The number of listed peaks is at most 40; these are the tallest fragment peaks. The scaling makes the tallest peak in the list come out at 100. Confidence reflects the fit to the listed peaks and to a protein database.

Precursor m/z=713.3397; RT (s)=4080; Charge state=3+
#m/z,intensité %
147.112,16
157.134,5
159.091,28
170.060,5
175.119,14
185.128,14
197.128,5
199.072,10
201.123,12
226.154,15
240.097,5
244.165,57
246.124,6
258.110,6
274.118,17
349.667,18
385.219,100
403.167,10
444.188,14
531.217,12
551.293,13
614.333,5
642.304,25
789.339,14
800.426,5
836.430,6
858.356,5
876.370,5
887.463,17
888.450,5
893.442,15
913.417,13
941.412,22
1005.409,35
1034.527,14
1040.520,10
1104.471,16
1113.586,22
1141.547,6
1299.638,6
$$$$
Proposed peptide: RIDPC[Carbamidomethyl]M[Oxidation]SEVFSWEQIPK (high, 99%)
Mass error: +0.0 ppm
Share of listed intensity explained: 69%
Bonds covered: 10 of 16
Protein: Crotonyl-CoA carboxylase/reductase (SAMN04488557_0099, A0A1I7MTN1)
Position in protein: 381-397
Observed mass: 2136.997 Da
Peaks accounted for:
* 147.112 = y1
* 159.091 = immonium W
* 226.154 = y2-H2O
* 240.097 = EQ-H2O internal
* 244.165 = y2
* 246.124 = SW-CO internal
* 258.110 = EQ internal
* 274.118 = SW internal
* 385.219 = b3
* 444.188 = WEQ internal
* 531.217 = SWEQ internal
* 642.304 = b5
* 789.339 = b6
* 800.426 = y6
* 858.356 = b7-H2O
* 876.370 = b7
* 887.463 = y7
* 941.412 = b8-CH4SO
* 1005.409 = b8
* 1034.527 = y8
* 1104.471 = b9

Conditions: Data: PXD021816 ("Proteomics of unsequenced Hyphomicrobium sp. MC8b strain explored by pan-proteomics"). The sample analysed here came from Hyphomicrobium sp. MC8b. Sample details: strain: MC8b; material: cells; medium: mineral minimal medium; time: exponential phase; genome: PRJEB40967. For digestion, trypsin was used. The experiment used Q Exactive HF as its mass spectrometer.